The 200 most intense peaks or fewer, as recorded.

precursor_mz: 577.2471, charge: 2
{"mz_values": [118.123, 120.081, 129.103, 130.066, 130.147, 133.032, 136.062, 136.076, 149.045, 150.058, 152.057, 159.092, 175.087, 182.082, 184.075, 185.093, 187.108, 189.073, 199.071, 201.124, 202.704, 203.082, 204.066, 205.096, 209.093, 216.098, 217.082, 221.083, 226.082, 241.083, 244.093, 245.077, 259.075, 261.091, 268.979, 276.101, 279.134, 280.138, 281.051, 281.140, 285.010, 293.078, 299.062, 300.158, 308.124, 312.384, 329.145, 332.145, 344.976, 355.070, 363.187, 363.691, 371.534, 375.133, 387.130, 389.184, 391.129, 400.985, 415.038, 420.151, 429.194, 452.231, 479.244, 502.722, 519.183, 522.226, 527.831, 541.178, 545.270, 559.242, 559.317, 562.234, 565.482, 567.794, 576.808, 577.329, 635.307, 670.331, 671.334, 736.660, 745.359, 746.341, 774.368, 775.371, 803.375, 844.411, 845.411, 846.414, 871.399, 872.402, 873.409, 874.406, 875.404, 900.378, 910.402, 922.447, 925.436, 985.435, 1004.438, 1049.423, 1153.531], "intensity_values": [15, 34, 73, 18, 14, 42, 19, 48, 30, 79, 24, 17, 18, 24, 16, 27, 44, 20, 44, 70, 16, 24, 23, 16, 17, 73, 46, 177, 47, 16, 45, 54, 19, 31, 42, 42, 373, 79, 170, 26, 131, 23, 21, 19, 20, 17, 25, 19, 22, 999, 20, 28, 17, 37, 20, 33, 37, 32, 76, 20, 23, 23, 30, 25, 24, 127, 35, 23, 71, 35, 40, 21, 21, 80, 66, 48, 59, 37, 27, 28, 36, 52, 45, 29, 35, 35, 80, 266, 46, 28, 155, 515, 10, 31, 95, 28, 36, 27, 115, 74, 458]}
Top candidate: NEM(ox)QLKDEM
Confidence in the match: 90%
Competing matches: -
PTMs: oxidation on M3; Molecular formula: C45H76N12O19S2; Backbone bonds with an ion: 5 of 8; Source protein: Rho-associated protein kinase 1 (ROCK1, Q13464); Precursor neutral mass: 1152.480 Da; Residues the ladder does not order: N1-E2, K6-E8
Assignments:
- y1, 150.058
- y4, 522.226
- y5, 635.307
- y7, 910.402
- b2, 244.093
- b3, 391.129
- b4, 519.183
- b8, 1004.438
- b8²⁺, 502.722
- y2-H2O, 261.091
- y6-H2O, 745.359
- y6-NH3, 746.341
- b2-H2O, 226.082
- b7-H2O²⁺, 429.194
- a2, 216.098

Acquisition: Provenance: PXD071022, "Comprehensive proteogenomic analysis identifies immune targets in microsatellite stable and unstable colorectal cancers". Organism(s): Homo sapiens. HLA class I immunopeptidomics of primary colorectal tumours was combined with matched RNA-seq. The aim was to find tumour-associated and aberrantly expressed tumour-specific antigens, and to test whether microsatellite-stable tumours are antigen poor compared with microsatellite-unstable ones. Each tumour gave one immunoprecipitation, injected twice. Conditions of this sample: material: primary tumor tissue (large intestine); clinical group: colorectal adenocarcinoma; extract: HLA class I peptides (W6/32 immunoprecipitation). The peptides were measured without protease digestion. Run on Orbitrap Ascend.